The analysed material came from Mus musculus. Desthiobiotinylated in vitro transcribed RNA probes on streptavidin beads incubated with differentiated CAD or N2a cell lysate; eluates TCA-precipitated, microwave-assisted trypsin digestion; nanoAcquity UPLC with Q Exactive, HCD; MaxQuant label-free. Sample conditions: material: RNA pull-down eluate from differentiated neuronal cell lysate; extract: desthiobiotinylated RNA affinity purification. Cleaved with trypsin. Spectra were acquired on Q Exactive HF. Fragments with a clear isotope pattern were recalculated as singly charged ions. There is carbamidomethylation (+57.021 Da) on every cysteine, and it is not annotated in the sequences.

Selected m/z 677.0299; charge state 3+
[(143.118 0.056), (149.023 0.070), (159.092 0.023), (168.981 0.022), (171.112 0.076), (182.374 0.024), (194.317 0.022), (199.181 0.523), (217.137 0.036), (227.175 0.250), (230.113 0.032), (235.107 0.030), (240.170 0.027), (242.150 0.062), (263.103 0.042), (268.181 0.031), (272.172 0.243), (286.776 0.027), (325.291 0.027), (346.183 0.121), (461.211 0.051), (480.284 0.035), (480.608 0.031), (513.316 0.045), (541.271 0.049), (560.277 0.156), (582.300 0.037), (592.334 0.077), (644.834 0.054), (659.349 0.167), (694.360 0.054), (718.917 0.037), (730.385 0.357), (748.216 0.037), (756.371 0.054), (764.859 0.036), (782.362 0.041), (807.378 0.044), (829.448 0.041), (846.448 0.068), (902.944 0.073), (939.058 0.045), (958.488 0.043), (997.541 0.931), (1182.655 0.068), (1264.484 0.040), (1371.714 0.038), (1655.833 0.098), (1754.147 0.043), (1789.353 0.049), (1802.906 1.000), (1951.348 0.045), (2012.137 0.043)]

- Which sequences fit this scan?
  LLFDETQGKPAVAVVDNGR
Probability: 99%

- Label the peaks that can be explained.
  internal AV-28 = 143.118, internal AV = 171.112, a2 = 199.181, b2 = 227.175, internal TQ = 230.113, internal FD-28 = 235.107, internal AVA = 242.150, internal FD = 263.103, y3 = 346.183, y4 = 461.211, y5 = 560.277, y6 = 659.349, y7 = 730.385, y8 = 829.448, y18^2 = 958.488, y10 = 997.541, y12 = 1182.655, y16 = 1655.833, y17 = 1802.906

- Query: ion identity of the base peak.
  Peak m/z 1802.906 -> y17: the last 17 residues (FDETQGKPAVAVVDNGR), charge 1+.

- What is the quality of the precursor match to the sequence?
  The mass error is +1.9 ppm, as the calculated m/z is 677.0286.